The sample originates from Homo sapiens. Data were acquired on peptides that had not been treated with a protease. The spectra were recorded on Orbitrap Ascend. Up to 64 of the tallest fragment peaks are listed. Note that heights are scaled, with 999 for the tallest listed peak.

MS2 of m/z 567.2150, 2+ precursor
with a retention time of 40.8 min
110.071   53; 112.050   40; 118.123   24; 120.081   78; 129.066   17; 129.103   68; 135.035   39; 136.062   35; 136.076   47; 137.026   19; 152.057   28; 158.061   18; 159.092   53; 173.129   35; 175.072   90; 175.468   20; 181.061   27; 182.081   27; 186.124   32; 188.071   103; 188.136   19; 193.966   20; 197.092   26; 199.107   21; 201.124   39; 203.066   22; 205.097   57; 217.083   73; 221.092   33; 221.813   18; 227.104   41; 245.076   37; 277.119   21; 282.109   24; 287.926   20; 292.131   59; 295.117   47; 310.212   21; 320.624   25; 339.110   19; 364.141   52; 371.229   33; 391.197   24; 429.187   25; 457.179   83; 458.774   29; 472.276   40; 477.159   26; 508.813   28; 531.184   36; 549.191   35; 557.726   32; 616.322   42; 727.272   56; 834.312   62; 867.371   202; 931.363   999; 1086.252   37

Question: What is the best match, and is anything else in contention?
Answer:
1. DSPEEM[Oxidation]HSW 0.98

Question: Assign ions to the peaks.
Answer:
immonium H	110.071
immonium W	159.092
a(2)	175.072
internal PE-28	199.107
b(2)	203.066
y(1)	205.097
internal PE	227.104
b(3)-18	282.109
y(2)	292.131
y(3)	429.187
y(7)-18^2	457.179
internal PEEM[Oxidation]HS	727.272
y(6)	834.312
y(7)	931.363

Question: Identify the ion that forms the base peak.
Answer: m/z 931.363 is due to y(7), that is, the last 7 residues (PEEMHSW), charge 1+.

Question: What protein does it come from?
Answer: Pleckstrin homology domain-containing family A member 1 (PLEKHA1, Q9HB21), residues 272 to 280.